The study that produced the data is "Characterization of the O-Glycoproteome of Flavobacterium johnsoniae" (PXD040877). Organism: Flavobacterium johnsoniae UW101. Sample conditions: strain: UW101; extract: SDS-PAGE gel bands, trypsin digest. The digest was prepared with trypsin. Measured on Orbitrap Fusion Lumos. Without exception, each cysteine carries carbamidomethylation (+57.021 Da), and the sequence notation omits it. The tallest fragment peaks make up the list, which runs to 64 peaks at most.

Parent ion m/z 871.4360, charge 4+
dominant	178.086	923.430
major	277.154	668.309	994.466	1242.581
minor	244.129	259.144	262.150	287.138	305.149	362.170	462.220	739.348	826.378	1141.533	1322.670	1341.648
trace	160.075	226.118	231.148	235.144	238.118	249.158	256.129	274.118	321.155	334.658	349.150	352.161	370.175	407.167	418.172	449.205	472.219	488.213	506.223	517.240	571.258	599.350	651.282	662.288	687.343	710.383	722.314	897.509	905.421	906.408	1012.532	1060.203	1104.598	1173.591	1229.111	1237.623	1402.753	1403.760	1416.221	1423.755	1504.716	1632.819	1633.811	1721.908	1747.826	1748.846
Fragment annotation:
ion	m/z
y9	923.430
a1	178.086
a2	277.154
y6	668.309
y12	1242.581
y10	994.466
y2	262.150
y11	1141.533
b2	305.149
y8	826.378
y13	1341.648
y9^2	462.220
b2-H2O	287.138
b3	362.170
y7	739.348
y25^2	1322.670
internal DK	244.129
y14	1504.716
internal PGHD	407.167
y6^2	334.658
y22^2	1173.591
b5-H2O	488.213
y23-NH3^2	1229.111
b7-H2O	722.314
y9-NH3	906.408
y15 iso1	1633.811
internal APS-H2O	238.118
y9-H2O	905.421
y7^2	370.175
y16	1747.826
b4	449.205
internal APG	226.118
y5	571.258
y23^2	1237.623
internal GSGF	349.150
y15	1632.819
b5	506.223
y31^3	1060.203
y6-NH3	651.282
internal APS	256.129
Best match: [+42.0106]-YVGSGFSVGLQGSVNKIDKYVTFAPSAPGHDSR
P(correct): 85%
Alternative assignments: -
Mods: acetylation on the N-terminus | Elemental formula: C156H236N42O49 | Share of listed intensity explained: 87% | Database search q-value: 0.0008 | Neutral mass: 3481.715 Da